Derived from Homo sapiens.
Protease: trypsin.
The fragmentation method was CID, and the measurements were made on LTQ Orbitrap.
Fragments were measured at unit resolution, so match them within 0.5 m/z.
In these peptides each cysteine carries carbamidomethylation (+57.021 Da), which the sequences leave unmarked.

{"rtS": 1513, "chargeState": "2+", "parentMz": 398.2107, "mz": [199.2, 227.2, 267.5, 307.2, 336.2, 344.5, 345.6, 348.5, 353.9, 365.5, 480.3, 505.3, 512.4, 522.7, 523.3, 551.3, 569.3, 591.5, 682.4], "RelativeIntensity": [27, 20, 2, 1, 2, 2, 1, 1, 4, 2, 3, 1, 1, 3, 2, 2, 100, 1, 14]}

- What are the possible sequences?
  1) ILGGHLDA, probability 99%

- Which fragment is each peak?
  569.3 y6; 199.2 a2; 227.2 b2; 682.4 y7; 353.9 b7 2+; 551.3 y6-H2O

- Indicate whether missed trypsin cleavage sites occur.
  None.